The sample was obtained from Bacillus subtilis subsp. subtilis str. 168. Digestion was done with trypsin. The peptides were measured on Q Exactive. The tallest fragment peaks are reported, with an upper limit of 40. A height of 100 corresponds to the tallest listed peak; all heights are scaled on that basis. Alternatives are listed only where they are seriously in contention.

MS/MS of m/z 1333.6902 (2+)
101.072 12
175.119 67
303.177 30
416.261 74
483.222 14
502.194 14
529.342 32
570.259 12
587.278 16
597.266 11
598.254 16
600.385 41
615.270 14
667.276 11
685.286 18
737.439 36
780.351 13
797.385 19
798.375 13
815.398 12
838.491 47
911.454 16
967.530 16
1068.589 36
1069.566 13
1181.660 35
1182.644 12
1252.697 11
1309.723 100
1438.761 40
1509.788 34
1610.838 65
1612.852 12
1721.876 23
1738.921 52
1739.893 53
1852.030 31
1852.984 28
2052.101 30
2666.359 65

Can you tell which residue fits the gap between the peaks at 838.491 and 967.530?
The gap amounts to 129.039; the matching residue is glutamate (E) at residue mass 129.043.

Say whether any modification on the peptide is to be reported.
None to report.

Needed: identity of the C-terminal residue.
Arginine, symbol R.

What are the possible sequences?
NSQDGISLIQTAEGALTETHAILQR - 0.99

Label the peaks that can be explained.
101.07 imm(Q)
175.12 y1
303.18 y2
416.26 y3
502.19 b5
529.34 y4
587.28 a6
597.27 b6-H2O
598.25 b6-NH3
600.39 y5
615.27 b6
685.29 b7-NH3
737.44 y6
797.39 b8-H2O
798.38 b8-NH3
815.40 b8
838.49 y7
911.45 b9-NH3
967.53 y8
1068.59 y9
1181.66 y10
1252.70 y11
1309.72 y12
1438.76 y13
1509.79 y14
1610.84 y15
1721.88 y16-NH3
1738.92 y16
2052.10 y19
2666.36 parent